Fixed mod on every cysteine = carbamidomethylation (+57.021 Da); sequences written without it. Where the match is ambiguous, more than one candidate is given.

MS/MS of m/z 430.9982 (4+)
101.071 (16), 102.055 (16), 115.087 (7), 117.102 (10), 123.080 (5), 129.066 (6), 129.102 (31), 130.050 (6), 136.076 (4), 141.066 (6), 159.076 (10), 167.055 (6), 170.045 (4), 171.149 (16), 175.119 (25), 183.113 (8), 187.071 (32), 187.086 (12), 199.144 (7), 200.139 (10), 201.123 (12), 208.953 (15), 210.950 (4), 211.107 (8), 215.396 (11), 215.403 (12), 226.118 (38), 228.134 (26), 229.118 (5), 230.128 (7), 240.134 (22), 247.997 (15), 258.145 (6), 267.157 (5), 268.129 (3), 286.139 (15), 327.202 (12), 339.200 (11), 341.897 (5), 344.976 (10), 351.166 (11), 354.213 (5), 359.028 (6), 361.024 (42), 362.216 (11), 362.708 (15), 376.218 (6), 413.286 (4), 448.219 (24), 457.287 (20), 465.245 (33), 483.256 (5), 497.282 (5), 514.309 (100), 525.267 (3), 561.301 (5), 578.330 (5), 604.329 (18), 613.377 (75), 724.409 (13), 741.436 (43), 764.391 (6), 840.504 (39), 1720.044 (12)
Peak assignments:
* 514.309 = y5
* 613.377 = y6
* 741.436 = y7
* 840.504 = y8
* 226.118 = int(PQ)
* 465.245 = b4-H2O
* 187.071 = int(GE)
* 228.134 = int(VQ)
* 175.119 = y1
* 240.134 = b2-H2O
* 457.287 = y4
* 101.071 = Imm-Q
* 102.055 = a1
* 171.149 = int(VV-CO)
* 362.708 = y7-NH3^2
* 286.139 = int(GEV)
* 724.409 = y7-NH3
* 201.123 = int(EV-CO)
* 327.202 = a3
* 339.200 = int(PQI)
* 159.076 = int(GE-CO)
* 200.139 = int(VQ-CO)
* 211.107 = int(EV-H2O)
* 199.144 = int(VV)
* 764.391 = b7-H2O
* 258.145 = b2
* 578.330 = b5-H2O
* 483.256 = b4
* 229.118 = int(EV)
* 354.213 = int(KPQ)
* 497.282 = y5-NH3
* 268.129 = int(GEV-H2O)
* 525.267 = int(PQIGE)
ID: EKPQIGEVVQVGPGKR, 99%
Molecular formula: C75H129N23O23; Error: +0.3 ppm; Matched intensity: 67%; Protein match: Co-chaperonin GroES (groES, Q05971)

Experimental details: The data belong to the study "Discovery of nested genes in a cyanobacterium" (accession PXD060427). Species sampled: Synechocystis sp. PCC 6803. High-density culture, rhamnose induction 24 h, bead lysis, DDM solubilisation, anti-FLAG M2 co-IP, FLAG peptide elution; Lys-C/trypsin digestion, StageTip cleanup; EASY-nLC 1200 C18 36 min gradient, Q Exactive HF DDA top7 HCD. Sample details: strain: PCC 6803; material: cells; genotype: wild type with plasmid pVZ322S expressing Chr1_116115-3xFLAG; treatment: bait: Chr1_116115-3xFLAG; time: 24 h after rhamnose induction; medium: CD medium (high-density cultivation); extract: anti-FLAG co-immunoprecipitation eluate. Protein cleavage by trypsin. The data come from Q Exactive HF. Fragment m/z values are singly charged equivalents where a charge could be assigned, and as recorded otherwise.